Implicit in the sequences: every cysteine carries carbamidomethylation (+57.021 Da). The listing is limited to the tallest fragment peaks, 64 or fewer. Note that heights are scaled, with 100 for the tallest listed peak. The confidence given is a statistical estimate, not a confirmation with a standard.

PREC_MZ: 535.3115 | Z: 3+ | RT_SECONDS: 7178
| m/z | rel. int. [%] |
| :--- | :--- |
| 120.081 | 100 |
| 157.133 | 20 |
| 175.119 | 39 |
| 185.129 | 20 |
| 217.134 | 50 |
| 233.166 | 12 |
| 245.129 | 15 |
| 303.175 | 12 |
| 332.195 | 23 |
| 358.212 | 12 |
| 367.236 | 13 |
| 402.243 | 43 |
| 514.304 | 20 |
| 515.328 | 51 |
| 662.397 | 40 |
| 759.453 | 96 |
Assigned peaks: 175.119 is y1, 303.175 is y2, 402.243 is y3, 515.328 is y4, 662.397 is y5, 759.453 is y6, 185.129 is b2, 332.195 is b3, 157.133 is a2, 217.134 is int. PF-CO, 245.129 is int. PF, 358.212 is int. PFL, 120.081 is immonium F
Proposed peptide: LAFLASLEPFLVQR (prob. 99%)
PTMs: none; Chemical formula: C77H122N18O19; Precursor error: -0.4 ppm; Matched intensity: 92%; Backbone bonds with an ion: 8 of 13; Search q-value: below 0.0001; Measured neutral mass: 1602.913 Da; Order taken from the database: L1-A2, L4-E8

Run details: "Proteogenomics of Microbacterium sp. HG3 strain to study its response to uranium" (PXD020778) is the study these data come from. Source species: Microbacterium sp. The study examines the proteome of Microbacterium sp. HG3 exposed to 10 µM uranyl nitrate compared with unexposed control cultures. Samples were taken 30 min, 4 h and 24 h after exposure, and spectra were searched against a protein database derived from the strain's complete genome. The sample: strain: HG3. Digestion: trypsin. Data acquired on Q Exactive HF.